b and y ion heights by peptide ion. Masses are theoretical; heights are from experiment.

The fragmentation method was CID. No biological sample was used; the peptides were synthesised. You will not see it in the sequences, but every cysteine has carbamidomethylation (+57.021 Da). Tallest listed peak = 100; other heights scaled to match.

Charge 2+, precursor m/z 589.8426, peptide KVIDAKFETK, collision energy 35
228.171=9 <b2>,248.160=36 <y2>,328.211=2 <b6(2+)>,341.255=10 <b3>,362.205=3 <y6(2+)>,377.203=2 <y3>,419.719=5 <y7(2+)>,456.282=34 <b4>
476.261=24 <y8(2+)>,516.790=10 <b9(2+)>,524.271=21 <y4>,525.795=79 <y9(2+)>,527.319=10 <b5>,652.366=14 <y5>,655.414=13 <b6>,723.404=57 <y6>
802.482=5 <b7>,838.430=52 <y7>,931.525=60 <b8>,951.515=100 <y8>,1032.572=20 <b9>,1050.583=53 <y9>

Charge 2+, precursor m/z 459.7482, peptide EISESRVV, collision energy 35
217.155=39 <y2>,243.134=23 <b2>,330.166=31 <b3>,338.685=100 <y6(2+)>,351.674=2 <b6(2+)>,373.256=30 <y3>,395.227=4 <y7(2+)>,401.209=27 <b7(2+)>
589.330=29 <y5>,676.362=96 <y6>,702.342=6 <b6>,801.410=13 <b7>

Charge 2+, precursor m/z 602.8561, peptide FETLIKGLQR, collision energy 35
175.119=3 <y1>,277.118=15 <b2>,301.193=1 <y5(2+)>,303.178=3 <y2>,357.735=8 <y6(2+)>,378.166=24 <b3>,414.277=4 <y7(2+)>,416.262=4 <y3>
464.801=80 <y8(2+)>,473.283=100 <y4>,491.250=14 <b4>,529.322=11 <y9(2+)>,714.462=43 <y6>,732.429=3 <b6>,789.451=1 <b7>,827.546=13 <y7>
902.535=2 <b8>,928.594=18 <y8>,1030.593=4 <b9>

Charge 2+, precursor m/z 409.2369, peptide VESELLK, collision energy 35
147.113=1 <y1>,229.118=39 <b2>,260.197=1 <y2>,295.181=2 <y5(2+)>,373.281=1 <y3>,502.324=1 <y4>,589.356=100 <y5>,671.361=2 <b6>
718.398=17 <y6>

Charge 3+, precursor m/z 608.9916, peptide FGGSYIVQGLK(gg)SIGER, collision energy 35
175.119=2 <y1>,205.097=15 <b2>,262.119=8 <b3>,304.162=6 <y2>,349.151=6 <b4>,361.183=37 <y3>,402.222=30 <y6(2+)>,458.764=8 <y7(2+)>
474.267=13 <y4>,487.275=27 <y8(2+)>,512.214=9 <b5>,551.304=22 <y9(2+)>,561.299=58 <y5>,600.838=35 <y10(2+)>,625.298=15 <b6>,632.838=5 <b11(2+)>
657.380=54 <y11(2+)>,676.354=2 <b12(2+)>,724.366=16 <b7>,732.896=1 <b13(2+)>,738.912=84 <y12(2+)>,761.407=1 <b14(2+)>,782.428=34 <y13(2+)>,803.437=22 <y6>
810.939=100 <y14(2+)>,825.928=2 <b15(2+)>,839.450=94 <y15(2+)>,852.425=10 <b8>,909.446=5 <b9>,916.521=4 <y7>,973.543=20 <y8>,1022.531=7 <b10>
1101.601=6 <y9>,1200.670=2 <y10>

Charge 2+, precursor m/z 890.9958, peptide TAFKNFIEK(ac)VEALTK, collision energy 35
320.160=5 <b3>,361.245=8 <y3>,415.753=2 <y7(2+)>,432.282=21 <y4>,448.255=5 <b4>,536.816=2 <y9(2+)>,561.324=30 <y5>,562.298=27 <b5>
660.393=24 <y6>,667.372=3 <y11(2+)>,675.359=7 <b11(2+)>,709.367=20 <b6>,710.877=15 <b12(2+)>,731.419=43 <y12(2+)>,767.419=5 <b13(2+)>,804.953=100 <y13(2+)>
817.943=12 <b14(2+)>,822.451=23 <b7>,830.498=36 <y7>,840.472=11 <y14(2+)>,951.493=14 <b8>,959.541=62 <y8>,1072.625=50 <y9>,1121.599=12 <b9>
1219.693=44 <y10>,1220.667=63 <b10>,1333.736=92 <y11>,1349.710=15 <b11>,1420.747=11 <b12>,1461.831=9 <y12>,1533.831=12 <b13>,1608.900=2 <y13>
1634.879=5 <b14>

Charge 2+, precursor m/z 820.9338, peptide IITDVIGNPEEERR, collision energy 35
328.223=3 <b3>,331.220=15 <y2>,443.250=6 <b4>,460.263=10 <y3>,465.225=4 <y7(2+)>,542.318=11 <b5>,550.278=6 <y9(2+)>,589.305=12 <y4>
599.812=100 <y10(2+)>,655.403=3 <b6>,657.326=4 <y11(2+)>,707.850=6 <y12(2+)>,712.424=2 <b7>,764.392=4 <y13(2+)>,826.467=2 <b8>,923.520=3 <b9>
929.444=4 <y7>,986.465=6 <y8>,1052.562=2 <b10>,1099.549=4 <y9>,1181.605=3 <b11>,1198.617=2 <y10>,1310.647=3 <b12>,1313.644=2 <y11>
1414.692=1 <y12>,1466.749=10 <b13>

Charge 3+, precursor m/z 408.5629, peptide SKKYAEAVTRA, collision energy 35
216.134=8 <b2>,223.640=12 <y4(2+)>,246.156=6 <y2>,254.150=4 <b4(2+)>,259.158=5 <y5(2+)>,289.668=7 <b5(2+)>,323.680=4 <y6(2+)>,344.229=6 <b3>
347.204=100 <y3>,354.190=19 <b6(2+)>,359.198=5 <y7(2+)>,389.708=31 <b7(2+)>,439.243=17 <b8(2+)>,440.730=3 <y8(2+)>,446.272=89 <y4>,489.766=6 <b9(2+)>
504.777=44 <y9(2+)>,507.293=5 <b4>,517.309=81 <y5>,567.817=1 <b10(2+)>,568.825=5 <y10(2+)>,578.330=12 <b5>,646.352=10 <y6>,707.372=11 <b6>
717.389=2 <y7>,778.409=7 <b7>,880.452=4 <y8>

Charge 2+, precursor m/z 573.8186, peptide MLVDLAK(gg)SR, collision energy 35
175.119=2 <y1>,245.132=18 <b2>,262.151=31 <y2>,288.167=2 <y4(2+)>,344.200=11 <b3>,402.222=2 <y6(2+)>,443.247=4 <b7(2+)>,451.756=26 <y7(2+)>
459.227=11 <b4>,486.763=1 <b8(2+)>,504.289=30 <y3>,508.298=7 <y8(2+)>,643.348=11 <b6>,688.410=16 <y5>,803.437=41 <y6>,885.486=100 <b7>
902.505=32 <y7>,972.518=3 <b8>,1015.589=2 <y8>

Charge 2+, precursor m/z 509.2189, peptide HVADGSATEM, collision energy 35
150.058=12 <y1>,237.135=2 <b2>,279.101=16 <y2>,308.172=3 <b3>,370.172=7 <b8(2+)>,380.149=15 <y3>,423.199=2 <b4>,434.693=48 <b9(2+)>
451.186=7 <y4>,480.220=4 <b5>,538.218=2 <y5>,567.252=8 <b6>,595.239=2 <y6>,638.289=28 <b7>,710.266=3 <y7>,739.337=47 <b8>
781.303=2 <y8>,868.380=100 <b9>

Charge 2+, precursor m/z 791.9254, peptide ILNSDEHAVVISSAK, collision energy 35
305.182=4 <y3>,341.218=4 <b3>,387.740=2 <y8(2+)>,392.214=20 <y4>,428.250=1 <b4>,456.269=3 <y9(2+)>,490.246=2 <b9(2+)>,505.298=21 <y5>
520.790=2 <y10(2+)>,539.780=3 <b10(2+)>,543.277=7 <b5>,578.304=4 <y11(2+)>,596.322=3 <b11(2+)>,604.366=32 <y6>,621.820=12 <y12(2+)>,672.320=5 <b6>
678.841=100 <y13(2+)>,703.435=21 <y7>,718.873=2 <b14(2+)>,735.383=41 <y14(2+)>,774.472=47 <y8>,809.379=9 <b7>,880.416=17 <b8>,911.531=37 <y9>
979.484=30 <b9>,1040.573=26 <y10>,1078.553=28 <b10>,1155.600=16 <y11>,1191.637=26 <b11>,1242.632=17 <y12>,1278.669=5 <b12>,1356.675=21 <y13>
1365.701=1 <b13>,1436.738=3 <b14>

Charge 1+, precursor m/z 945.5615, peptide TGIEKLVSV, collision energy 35
401.203=5 <b4>,529.298=8 <b5>,545.366=4 <y5>,642.382=33 <b6>,674.408=3 <y6>,741.451=100 <b7>,828.483=37 <b8>